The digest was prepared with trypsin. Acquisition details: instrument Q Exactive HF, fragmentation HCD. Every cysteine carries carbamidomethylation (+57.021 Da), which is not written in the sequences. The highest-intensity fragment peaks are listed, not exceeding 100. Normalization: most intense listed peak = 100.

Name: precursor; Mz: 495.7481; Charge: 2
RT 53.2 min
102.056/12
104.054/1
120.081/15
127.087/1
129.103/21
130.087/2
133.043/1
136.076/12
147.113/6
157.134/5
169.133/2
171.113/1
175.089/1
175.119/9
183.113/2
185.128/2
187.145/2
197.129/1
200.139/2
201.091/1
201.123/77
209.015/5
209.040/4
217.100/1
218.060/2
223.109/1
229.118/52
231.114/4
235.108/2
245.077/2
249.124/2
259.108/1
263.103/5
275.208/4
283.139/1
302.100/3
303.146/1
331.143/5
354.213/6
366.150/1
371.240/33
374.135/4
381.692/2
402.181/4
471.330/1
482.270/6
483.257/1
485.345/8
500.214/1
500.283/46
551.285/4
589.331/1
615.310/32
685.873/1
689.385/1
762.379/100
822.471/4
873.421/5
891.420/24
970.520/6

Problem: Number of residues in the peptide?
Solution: Number of residues: 8.

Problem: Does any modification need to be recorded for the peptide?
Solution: Modifications to report: none.

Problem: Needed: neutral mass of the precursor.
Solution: 989.482 Da, the result of (m/z minus 1.00728) times 2.

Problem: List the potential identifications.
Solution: VEFDEPVR - very strong, 99%

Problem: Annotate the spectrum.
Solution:
102.06	E immonium
120.08	F immonium
169.13	int(PV-CO)
175.12	y1
197.13	int(PV)
201.12	a2
229.12	b2
235.11	int(FD-CO)
245.08	int(DE)
263.10	int(FD)
354.21	y3-NH3
371.24	y3
381.69	y6²⁺
482.27	y4-H2O
483.26	y4-NH3
500.28	y4
615.31	y5
762.38	y6
891.42	y7

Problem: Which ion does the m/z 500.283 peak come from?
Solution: That peak, m/z 500.283, is y4: the last 4 residues (EPVR), charge 1+.

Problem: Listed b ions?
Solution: b2.

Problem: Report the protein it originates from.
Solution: tRNA-specific 2-thiouridylase MnmA (mnmA, A0A3Q8CXR4, Liquorilactobacillus hordei), residues 333 to 340.